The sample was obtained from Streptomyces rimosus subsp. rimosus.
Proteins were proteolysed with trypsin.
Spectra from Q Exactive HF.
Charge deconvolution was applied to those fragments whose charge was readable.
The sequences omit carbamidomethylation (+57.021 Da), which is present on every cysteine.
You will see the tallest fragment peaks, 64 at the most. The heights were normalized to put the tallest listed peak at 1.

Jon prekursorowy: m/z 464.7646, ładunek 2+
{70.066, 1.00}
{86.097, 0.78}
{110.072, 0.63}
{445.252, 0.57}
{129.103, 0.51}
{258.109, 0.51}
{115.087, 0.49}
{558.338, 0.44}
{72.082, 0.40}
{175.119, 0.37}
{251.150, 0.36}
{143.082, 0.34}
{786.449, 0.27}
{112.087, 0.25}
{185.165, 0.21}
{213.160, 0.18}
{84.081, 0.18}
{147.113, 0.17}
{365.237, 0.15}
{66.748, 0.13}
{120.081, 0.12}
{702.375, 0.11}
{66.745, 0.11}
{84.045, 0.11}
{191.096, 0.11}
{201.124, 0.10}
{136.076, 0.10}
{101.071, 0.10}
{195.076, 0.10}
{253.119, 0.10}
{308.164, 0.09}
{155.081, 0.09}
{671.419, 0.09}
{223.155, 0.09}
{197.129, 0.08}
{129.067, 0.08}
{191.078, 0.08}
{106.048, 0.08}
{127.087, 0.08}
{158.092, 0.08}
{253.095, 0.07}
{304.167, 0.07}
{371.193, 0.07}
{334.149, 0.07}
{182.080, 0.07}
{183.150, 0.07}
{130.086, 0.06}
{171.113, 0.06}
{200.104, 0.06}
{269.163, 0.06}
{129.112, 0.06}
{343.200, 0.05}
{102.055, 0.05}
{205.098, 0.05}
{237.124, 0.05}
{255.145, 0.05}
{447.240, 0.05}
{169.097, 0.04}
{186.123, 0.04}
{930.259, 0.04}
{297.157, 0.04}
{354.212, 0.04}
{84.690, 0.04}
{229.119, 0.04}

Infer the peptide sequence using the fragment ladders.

Converting the precursor at m/z 464.7646 (2+) to neutral mass gives 927.515 Da.

The y-ion series, read from the C-terminus, with a start of 19.018 (water plus a proton):
y1 175.119: +156.101 = R
y? 445.252: +270.133 = a gap that may be N + R (this step gives no order)
y? 558.338: +113.086 = L/I
y? 671.419: +113.081 = L/I
y? 786.449: +115.030 = D
Intact peptide (MH+) less the final y ion: 142.07 = a mass that would fit A + A

b series, N-terminal residue first, counted from a proton (1.007):
b2 143.082: +142.075 = a mass that would fit A + A
b3 258.109: +115.027 = D
b4 371.193: +113.084 = L/I

So far the sequence reads {142.075}DLL{270.133}R, with masses in place of the unread parts. Any L could be I.

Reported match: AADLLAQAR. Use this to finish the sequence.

142.075 = AA (calculated 142.074)
270.133 = AQA (calculated 270.133)
Whole peptide: calculated 927.514 Da, measured 927.515.

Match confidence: 0.99
Annotated peaks: 84.045 imm. Q-NH3, 86.097 imm. L/I, 101.071 imm. Q, 112.087 imm. R-NH3, 115.087 a(2), 129.112 imm. R, 143.082 b(2), 158.092 y(1)-NH3, 175.119 y(1), 258.109 b(3), 343.200 a(4), 371.193 b(4), 445.252 y(4), 558.338 y(5), 671.419 y(6), 786.449 y(7)